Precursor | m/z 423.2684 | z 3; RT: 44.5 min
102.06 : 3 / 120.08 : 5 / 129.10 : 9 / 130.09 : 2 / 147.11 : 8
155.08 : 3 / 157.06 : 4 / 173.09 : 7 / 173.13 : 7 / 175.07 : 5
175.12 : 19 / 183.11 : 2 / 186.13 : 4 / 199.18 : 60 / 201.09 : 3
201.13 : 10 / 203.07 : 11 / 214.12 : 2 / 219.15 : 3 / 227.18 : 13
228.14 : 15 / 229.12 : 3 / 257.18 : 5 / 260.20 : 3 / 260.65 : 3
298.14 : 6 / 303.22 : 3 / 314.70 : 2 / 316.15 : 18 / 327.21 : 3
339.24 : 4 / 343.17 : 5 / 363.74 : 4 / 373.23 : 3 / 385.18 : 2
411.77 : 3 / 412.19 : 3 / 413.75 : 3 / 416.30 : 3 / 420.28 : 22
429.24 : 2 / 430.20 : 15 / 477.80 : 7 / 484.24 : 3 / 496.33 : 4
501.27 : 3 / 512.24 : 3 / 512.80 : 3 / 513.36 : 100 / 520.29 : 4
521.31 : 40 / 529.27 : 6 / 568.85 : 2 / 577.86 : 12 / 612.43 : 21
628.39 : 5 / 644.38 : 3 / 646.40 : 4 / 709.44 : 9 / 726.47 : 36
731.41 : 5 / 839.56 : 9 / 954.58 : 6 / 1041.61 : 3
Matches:
- ILSDLNVPLKR, confident
PTMs: none | Molecular formula: C57H102N16O16 | Monoisotopic mass: 1266.7660 Da
Fragment assignments: 175.12 = y1, 303.22 = y2, 416.30 = y3, 513.36 = y4, 257.18 = y4(2+), 612.43 = y5, 726.47 = y6, 363.74 = y6(2+), 839.56 = y7, 420.28 = y7(2+), 954.58 = y8, 477.80 = y8(2+), 1041.61 = y9, 521.31 = y9(2+), 577.86 = y10(2+), 227.18 = b2, 429.24 = b4, 496.33 = y4-NH3, 709.44 = y6-NH3, 411.77 = y7-NH3(2+), 512.80 = y9-NH3(2+), 568.85 = y10-H2O(2+), 199.18 = a2, 173.13 = int(LS-CO), 175.07 = int(SD-CO), 183.11 = int(LS-H2O), 186.13 = int(NV-CO), 201.13 = int(LS), 203.07 = int(SD), 214.12 = int(NV), 228.14 = int(LN), 229.12 = int(DL), 298.14 = int(LSD-H2O), 316.15 = int(LSD), 327.21 = int(LNV), 339.24 = int(PLK), 343.17 = int(DLN), 430.20 = int(SDLN)

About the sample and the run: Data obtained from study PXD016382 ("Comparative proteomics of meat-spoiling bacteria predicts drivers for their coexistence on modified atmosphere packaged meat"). Conditions of this sample: material: bacterial cells; medium: meat simulation medium; time: exponential growth phase. Proteins were digested with trypsin. Instrument: Q Exactive HF-X (fragmentation by HCD).